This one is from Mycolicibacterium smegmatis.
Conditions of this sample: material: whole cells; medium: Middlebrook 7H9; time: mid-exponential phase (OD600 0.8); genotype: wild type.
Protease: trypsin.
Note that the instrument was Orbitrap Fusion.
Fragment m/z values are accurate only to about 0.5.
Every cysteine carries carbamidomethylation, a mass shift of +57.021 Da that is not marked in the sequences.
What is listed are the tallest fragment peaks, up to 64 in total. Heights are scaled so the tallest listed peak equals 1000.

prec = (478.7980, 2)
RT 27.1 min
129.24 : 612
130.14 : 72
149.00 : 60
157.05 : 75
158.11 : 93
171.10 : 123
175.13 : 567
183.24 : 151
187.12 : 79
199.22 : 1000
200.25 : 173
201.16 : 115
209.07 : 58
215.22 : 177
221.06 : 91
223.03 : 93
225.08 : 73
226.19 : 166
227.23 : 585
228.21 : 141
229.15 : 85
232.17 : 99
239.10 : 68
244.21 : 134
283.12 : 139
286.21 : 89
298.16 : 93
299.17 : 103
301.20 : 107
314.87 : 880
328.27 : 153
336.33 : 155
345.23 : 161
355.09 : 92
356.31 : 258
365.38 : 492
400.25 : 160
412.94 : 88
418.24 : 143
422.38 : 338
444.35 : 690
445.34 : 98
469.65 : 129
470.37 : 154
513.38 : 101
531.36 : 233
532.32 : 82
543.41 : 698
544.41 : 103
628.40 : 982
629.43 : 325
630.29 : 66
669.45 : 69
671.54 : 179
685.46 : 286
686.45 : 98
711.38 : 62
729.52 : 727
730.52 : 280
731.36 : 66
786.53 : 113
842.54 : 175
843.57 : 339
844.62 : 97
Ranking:
1) IGDKVVLGR | firm
Elemental formula: C42H77N13O12
Calculated mass: 955.5815 Da
Mass error: -0.0 ppm
Matched intensity: 29%
Precursor neutral mass: 955.581 Da
Residues the ladder does not order: none
Annotated peaks:
- y5+, 543.41
- y4+, 444.35
- y1+, 175.13
- y8+, 843.57
- y8++, 422.38
- y6+, 671.54
- y3+, 345.23
- y6++, 336.33
- y3-NH3+, 328.27
- b2+, 171.10
- y7+, 786.53
- y5+ iso1, 544.41
- b5+, 513.38
- y2+, 232.17
- y4+ iso1, 445.34
- y8+ iso1, 844.62
- y1-NH3+, 158.11
- b3+, 286.21
- y1-H2O+, 157.05